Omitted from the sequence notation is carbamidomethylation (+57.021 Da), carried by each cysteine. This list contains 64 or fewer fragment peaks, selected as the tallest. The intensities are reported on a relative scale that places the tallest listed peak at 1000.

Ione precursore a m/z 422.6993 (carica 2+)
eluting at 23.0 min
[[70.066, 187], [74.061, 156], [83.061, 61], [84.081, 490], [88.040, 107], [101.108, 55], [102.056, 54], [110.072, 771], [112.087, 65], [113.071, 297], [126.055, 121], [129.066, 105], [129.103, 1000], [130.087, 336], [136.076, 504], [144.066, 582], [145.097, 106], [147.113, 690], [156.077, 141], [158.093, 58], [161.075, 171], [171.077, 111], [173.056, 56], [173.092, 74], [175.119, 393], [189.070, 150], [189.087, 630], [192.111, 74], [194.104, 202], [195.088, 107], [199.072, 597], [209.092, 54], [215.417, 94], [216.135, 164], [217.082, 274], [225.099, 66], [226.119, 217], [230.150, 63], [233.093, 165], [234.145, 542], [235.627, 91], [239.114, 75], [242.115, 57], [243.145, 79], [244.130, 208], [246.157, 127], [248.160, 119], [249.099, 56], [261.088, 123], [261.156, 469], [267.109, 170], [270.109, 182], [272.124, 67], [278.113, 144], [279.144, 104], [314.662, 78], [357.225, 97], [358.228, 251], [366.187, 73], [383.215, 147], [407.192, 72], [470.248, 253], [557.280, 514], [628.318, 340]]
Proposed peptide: DTASSHAR (99%)
Molecular formula: C32H53N13O14 | Precursor error: +0.7 ppm | Share of listed intensity explained: 35% | Bond coverage: 6 of 7 | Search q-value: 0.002
Fragment ions: 74.06 [imm(T)], 88.04 [a1], 110.07 [imm(H)], 112.09 [imm(R-NH3)], 158.09 [y1-NH3], 175.12 [y1], 189.09 [a2], 199.07 [b2-H2O], 217.08 [b2], 235.63 [y4++], 246.16 [y2], 270.11 [b3-H2O], 279.14 [y5++], 314.66 [y6++], 366.19 [y3-NH3], 383.22 [y3], 470.25 [y4], 557.28 [y5], 628.32 [y6]

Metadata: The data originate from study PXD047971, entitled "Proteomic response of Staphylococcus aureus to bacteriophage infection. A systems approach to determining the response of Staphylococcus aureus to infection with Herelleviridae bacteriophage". This sample is of Staphylococcus aureus origin. Conditions of this sample: strain: SA191REV (sequence type 239); material: cells; medium: LB. Protease: trypsin. Spectra were acquired on Q Exactive HF.